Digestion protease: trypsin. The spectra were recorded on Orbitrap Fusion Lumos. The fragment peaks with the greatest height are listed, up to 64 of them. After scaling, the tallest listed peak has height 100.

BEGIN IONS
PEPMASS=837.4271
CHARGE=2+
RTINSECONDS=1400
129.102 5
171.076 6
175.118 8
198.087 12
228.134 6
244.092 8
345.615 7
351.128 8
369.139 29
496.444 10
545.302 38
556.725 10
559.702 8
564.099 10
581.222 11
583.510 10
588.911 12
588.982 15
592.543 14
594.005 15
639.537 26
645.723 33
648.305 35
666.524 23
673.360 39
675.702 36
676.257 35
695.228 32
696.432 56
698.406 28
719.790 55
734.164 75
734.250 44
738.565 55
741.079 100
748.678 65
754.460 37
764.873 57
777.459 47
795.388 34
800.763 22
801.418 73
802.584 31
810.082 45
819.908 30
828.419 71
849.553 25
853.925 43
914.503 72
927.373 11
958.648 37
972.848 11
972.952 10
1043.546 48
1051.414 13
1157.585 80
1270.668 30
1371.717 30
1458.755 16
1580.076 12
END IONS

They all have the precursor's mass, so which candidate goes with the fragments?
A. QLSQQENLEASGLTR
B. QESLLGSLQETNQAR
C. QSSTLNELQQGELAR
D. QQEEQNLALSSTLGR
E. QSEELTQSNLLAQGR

C, i.e. QSSTLNELQQGELAR. b and y ions with a match: 1 for A, 1 for B, 10 for C, 1 for D and 2 for E.

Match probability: 0.99
Annotated peaks: 175.118 y1+, 545.302 y5+, 673.360 y6+, 801.418 y7+, 914.503 y8+, 1043.546 y9+, 1157.585 y10+, 1270.668 y11+, 1371.717 y12+, 1458.755 y13+, 198.087 b2-H2O+, 828.419 prec-H2O++